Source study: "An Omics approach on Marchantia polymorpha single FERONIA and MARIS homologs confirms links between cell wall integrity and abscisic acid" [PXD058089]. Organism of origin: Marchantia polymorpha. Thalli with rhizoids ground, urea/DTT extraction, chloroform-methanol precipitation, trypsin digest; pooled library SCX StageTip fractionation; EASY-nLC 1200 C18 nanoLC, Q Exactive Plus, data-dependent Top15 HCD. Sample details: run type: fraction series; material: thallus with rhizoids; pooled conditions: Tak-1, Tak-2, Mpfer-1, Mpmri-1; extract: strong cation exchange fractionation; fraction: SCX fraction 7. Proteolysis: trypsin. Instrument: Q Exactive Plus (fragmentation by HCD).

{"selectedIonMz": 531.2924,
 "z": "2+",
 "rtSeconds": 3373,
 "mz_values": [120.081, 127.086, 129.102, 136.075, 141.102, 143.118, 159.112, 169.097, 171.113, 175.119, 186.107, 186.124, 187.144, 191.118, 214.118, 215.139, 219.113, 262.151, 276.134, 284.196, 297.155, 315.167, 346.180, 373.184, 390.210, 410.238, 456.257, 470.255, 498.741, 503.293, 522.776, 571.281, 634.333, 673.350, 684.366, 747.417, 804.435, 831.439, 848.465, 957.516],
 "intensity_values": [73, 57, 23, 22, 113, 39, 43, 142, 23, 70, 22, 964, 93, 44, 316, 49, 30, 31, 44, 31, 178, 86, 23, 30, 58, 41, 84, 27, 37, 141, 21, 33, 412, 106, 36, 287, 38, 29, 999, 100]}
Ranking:
1. NVTIMLQSR, probability 99%
Theoretical neutral mass: 1060.5699 Da
Precursor mass error: +0.3 ppm
Share of listed intensity explained: 77%
Bond coverage: 7 of 8
Protein: 26S proteasome non-ATPase regulatory subunit 1 homolog (AXG93_2458s1040, A0A176VH78)
Measured neutral mass: 1060.570 Da
Order not fixed by the main ion series: N1-V2
Peak identities: y1 at 175.119 | y2 at 262.151 | y3 at 390.210 | y4 at 503.293 | y5 at 634.333 | y6 at 747.417 | y7 at 848.465 | b2 at 214.118 | b3 at 315.167 | y3-NH3 at 373.184 | y7-NH3 at 831.439 | b3-H2O at 297.155 | b4-H2O at 410.238 | a2 at 186.124 | precursor-NH3++ at 522.776 | int. TI-CO at 187.144 | int. TI at 215.139 | int. TIM at 346.180